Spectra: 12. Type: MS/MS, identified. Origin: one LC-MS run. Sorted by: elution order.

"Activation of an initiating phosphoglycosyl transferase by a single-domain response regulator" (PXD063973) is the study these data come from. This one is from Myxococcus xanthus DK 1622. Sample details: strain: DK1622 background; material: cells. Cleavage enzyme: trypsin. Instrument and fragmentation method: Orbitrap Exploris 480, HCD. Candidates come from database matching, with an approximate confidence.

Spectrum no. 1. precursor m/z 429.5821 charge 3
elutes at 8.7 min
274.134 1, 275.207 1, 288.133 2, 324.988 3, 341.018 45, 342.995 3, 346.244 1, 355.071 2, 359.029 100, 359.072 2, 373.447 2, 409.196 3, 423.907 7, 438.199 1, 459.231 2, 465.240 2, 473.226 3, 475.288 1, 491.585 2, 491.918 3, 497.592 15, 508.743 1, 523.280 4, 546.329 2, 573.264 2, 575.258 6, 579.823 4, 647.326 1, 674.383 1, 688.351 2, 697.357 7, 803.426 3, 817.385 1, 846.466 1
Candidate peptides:
- KLAQAKEELEK	fairly confident, 90%
Fragment matches: precursor-NH3(3+) (423.907) | y9(2+) (523.280) | y10(2+) (579.823) | y5 (647.326) | y7 (846.466)
Another precursor seems to contribute: VKPPQDHIEQAEAKK (4+, m/z 430.24): y2 (275.207) | y3 (346.244) | y4 (475.288) | y5 (546.329) | y6 (674.383) | y7 (803.426)

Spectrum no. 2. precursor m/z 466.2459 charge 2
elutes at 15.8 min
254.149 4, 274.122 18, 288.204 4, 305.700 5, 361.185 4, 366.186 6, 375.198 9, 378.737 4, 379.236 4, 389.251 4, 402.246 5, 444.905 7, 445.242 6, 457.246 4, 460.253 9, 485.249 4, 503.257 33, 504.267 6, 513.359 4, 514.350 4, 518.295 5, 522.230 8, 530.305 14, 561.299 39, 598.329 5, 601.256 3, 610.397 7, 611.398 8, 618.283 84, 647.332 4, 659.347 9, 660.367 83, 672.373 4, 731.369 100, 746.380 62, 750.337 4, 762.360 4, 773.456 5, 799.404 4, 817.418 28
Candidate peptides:
- SLIDQAER	confident, 99%
Fragment matches: y6(2+) (366.186) | y3 (375.198) | precursor-H2O(2+) (457.246) | y4-H2O (485.249) | y4 (503.257) | y5-NH3 (601.256) | y5 (618.283) | y6 (731.369)
Another precursor seems to contribute: C(cam)IVTVEGR (2+, m/z 467.25): b2 (274.122) | y3 (361.185) | y4 (460.253) | y5 (561.299) | y6 (660.367)

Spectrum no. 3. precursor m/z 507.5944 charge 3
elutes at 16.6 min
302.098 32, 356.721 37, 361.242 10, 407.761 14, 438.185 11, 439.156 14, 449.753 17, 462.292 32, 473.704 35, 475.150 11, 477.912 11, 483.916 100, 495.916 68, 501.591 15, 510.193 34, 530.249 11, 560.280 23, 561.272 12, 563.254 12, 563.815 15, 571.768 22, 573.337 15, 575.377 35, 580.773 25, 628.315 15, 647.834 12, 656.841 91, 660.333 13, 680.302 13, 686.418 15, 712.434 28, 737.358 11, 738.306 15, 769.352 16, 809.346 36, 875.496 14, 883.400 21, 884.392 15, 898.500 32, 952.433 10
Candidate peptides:
- AHGEDLGEHLTLTK	confident, 99%
Fragment matches: internal GED (302.098) | y6(2+) (356.721) | y3 (361.242) | internal HGED (439.156) | y8(2+) (449.753) | y4 (462.292) | b9(2+) (473.704) | y13(3+) (483.916) | precursor-H2O(3+) (501.591) | b5 (510.193) | b10(2+) (530.249) | y10(2+) (563.815) | b11-H2O(2+) (571.768) | y5 (575.377) | b11(2+) (580.773) | y12-H2O(2+) (647.834) | y12(2+) (656.841) | b7 (680.302) | y6 (712.434) | b8 (809.346) | y8 (898.500)

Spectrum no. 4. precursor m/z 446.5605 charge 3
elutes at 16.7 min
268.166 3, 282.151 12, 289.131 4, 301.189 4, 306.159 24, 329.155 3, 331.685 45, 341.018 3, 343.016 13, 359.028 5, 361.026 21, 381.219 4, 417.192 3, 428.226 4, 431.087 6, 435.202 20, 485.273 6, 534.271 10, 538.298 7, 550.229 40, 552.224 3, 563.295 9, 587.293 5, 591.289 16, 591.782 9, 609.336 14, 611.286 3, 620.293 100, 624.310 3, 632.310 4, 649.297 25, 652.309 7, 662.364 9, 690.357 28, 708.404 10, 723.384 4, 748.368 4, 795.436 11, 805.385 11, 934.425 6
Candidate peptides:
- RPGFEVSSATMR	fairly confident, 90%
Fragment matches: y2-NH3 (289.131) | y2 (306.159) | b5 (587.293) | y11(2+) (591.289) | y6 (652.309)

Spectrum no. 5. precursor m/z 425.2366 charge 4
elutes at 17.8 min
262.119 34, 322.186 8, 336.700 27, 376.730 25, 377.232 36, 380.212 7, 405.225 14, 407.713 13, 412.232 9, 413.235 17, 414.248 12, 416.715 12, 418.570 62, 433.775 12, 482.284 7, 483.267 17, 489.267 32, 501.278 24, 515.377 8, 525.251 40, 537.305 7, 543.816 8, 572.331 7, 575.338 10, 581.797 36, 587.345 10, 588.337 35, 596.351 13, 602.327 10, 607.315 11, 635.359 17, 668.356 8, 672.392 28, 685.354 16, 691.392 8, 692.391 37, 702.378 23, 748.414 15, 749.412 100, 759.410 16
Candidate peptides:
- TAALKPEEVYALHQK	fairly confident, 90%
Fragment matches: y6(2+) (380.212) | y3 (412.232) | y5 (596.351) | y10(2+) (607.315) | y6 (759.410)

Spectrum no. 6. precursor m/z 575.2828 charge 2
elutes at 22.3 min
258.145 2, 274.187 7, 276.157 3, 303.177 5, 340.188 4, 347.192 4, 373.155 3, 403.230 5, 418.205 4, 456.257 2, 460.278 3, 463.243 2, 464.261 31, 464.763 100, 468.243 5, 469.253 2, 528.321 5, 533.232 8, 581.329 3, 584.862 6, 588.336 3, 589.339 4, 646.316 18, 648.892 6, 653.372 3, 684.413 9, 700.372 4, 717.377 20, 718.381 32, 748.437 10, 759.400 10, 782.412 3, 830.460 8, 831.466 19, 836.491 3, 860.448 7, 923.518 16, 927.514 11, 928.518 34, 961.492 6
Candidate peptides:
- GMTTLLDDGAR	fairly confident, 90%
Fragment matches: y3 (303.177) | b4-H2O (373.155) | y4 (418.205) | y5 (533.232) | y6 (646.316) | y7 (759.400) | y8 (860.448) | y9 (961.492)
Another precursor seems to contribute: GYPIEQLAEK (2+, m/z 574.30): y2 (276.157) | y3 (347.192) | y4 (460.278) | y5 (588.336) | y6 (717.377) | y7 (830.460) | y8 (927.514)

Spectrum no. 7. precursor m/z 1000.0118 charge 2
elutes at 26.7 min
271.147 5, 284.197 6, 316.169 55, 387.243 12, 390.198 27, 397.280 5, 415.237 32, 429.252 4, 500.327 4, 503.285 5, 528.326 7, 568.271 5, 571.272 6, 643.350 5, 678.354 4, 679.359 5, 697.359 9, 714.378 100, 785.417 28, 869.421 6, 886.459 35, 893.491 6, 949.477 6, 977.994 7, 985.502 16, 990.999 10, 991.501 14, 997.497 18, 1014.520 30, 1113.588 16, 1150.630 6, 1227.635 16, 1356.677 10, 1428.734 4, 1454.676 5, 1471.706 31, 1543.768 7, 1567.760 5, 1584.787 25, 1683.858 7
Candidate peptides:
- MAIVLDENVQTAPNINEK	confident, 99%
Fragment matches: internal AIV (284.197) | b3 (316.169) | a4 (387.243) | y3 (390.198) | internal AIVL (397.280) | b4 (415.237) | a5 (500.327) | y4 (503.285) | b5 (528.326) | internal PNINE (568.271) | b6 (643.350) | y6-NH3 (697.359) | y6 (714.378) | y7 (785.417) | y8 (886.459) | b9 (985.502) | precursor-H2O(2+) (990.999) | precursor-NH3(2+) (991.501) | y9-NH3 (997.497) | y9 (1014.520) | y10 (1113.588) | y11 (1227.635) | y12 (1356.677) | y13-NH3 (1454.676) | y13 (1471.706) | y14-NH3 (1567.760) | y14 (1584.787) | y15 (1683.858)

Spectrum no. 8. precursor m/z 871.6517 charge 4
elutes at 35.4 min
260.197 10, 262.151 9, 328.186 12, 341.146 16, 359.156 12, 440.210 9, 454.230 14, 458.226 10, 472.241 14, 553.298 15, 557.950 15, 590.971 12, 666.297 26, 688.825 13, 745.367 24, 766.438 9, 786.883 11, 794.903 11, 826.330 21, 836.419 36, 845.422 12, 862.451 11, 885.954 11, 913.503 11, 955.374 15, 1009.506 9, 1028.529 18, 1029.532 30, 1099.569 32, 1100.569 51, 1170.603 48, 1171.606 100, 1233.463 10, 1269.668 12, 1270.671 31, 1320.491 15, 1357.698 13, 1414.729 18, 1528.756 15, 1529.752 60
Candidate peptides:
- VPIENSPTHGSADALVTVVEFSDYEC(cam)PFC(cam)SR	fairly confident, 90%
Fragment matches: y2 (262.151) | internal PIEN (454.230) | b5 (553.298) | y5 (666.297) | b14(2+) (688.825) | b15(2+) (745.367) | b16(2+) (794.903) | y6 (826.330) | b17-H2O(2+) (836.419) | b17(2+) (845.422) | b18-H2O(2+) (885.954) | y7 (955.374) | y9 (1233.463) | y10 (1320.491)
Another precursor seems to contribute: VIDGSVAADFTYEIIK (2+, m/z 870.96): y2 (260.197) | b3 (328.186) | b5 (472.241) | y7 (913.503) | y8 (1028.529) | y9 (1099.569) | y10 (1170.603) | y11 (1269.668) | y14 (1528.756)

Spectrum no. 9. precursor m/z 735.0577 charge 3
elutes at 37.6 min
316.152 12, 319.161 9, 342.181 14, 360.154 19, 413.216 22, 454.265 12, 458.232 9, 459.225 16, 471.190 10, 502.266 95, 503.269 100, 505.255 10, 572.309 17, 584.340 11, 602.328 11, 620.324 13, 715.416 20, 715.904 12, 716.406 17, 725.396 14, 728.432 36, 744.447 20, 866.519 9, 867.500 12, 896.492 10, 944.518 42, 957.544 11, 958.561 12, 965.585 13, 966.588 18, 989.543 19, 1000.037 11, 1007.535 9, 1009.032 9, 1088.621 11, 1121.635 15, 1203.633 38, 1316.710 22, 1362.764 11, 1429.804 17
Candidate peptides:
- SVEPDFVLIDVNFPALKGDK	fairly confident, 90%
Fragment matches: b3 (316.152) | y3 (319.161) | internal PDF (360.154) | internal PDFV (459.225) | internal PDFVL (572.309) | y11(2+) (602.328) | y13(2+) (715.416) | y7 (728.432) | y17(2+) (944.518) | y9 (989.543) | y18-H2O(2+) (1000.037) | y18(2+) (1009.032) | y10 (1088.621) | y11 (1203.633) | y12 (1316.710) | y13 (1429.804)

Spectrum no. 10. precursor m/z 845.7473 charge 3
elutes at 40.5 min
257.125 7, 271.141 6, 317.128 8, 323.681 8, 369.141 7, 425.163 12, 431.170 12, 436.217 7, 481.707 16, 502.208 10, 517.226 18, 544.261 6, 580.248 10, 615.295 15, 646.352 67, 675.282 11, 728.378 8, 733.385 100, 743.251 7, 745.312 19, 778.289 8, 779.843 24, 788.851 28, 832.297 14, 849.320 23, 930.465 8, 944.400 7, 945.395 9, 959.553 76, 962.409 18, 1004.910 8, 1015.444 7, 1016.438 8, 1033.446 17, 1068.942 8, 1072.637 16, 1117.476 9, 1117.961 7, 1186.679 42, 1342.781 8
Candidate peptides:
- QQEC(cam)TMALAC(cam)GVNLILSPLSSSR	confident, 99%
Fragment matches: b2 (257.125) | internal GVN (271.141) | internal C(cam)GV (317.128) | y6(2+) (323.681) | b3-NH3 (369.141) | internal C(cam)GVN (431.170) | y4 (436.217) | y6 (646.352) | y7 (733.385) | b6 (778.289) | b7-NH3 (832.297) | b7 (849.320) | b8-H2O (944.400) | y9 (959.553) | b8 (962.409) | b9-H2O (1015.444) | b9 (1033.446) | y10 (1072.637) | y11 (1186.679) | y13 (1342.781)

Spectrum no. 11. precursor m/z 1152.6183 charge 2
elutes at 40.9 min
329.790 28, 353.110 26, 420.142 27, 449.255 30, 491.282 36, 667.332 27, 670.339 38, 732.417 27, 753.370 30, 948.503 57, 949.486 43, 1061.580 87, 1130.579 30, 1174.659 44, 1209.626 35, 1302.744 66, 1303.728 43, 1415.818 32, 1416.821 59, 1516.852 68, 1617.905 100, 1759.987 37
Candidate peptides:
- IGSTGEAATTLQIISEQLSSAVK	fairly confident, 90%
Fragment matches: y5 (491.282) | y7 (732.417) | y9 (948.503) | y10 (1061.580) | b12 (1130.579) | y11 (1174.659) | y12 (1302.744) | y13 (1415.818) | y14 (1516.852) | y15 (1617.905) | y17 (1759.987)

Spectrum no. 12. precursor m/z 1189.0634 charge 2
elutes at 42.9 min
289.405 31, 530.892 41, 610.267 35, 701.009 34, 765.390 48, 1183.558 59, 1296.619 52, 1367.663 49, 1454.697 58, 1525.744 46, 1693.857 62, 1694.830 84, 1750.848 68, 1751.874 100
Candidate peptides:
- TGSAYFGPAASAIAM(ox)AESFLQDR	fairly confident, 90%
Fragment matches: y6 (765.390) | y11 (1296.619) | y12 (1367.663) | y13 (1454.697) | y14 (1525.744) | y17 (1750.848)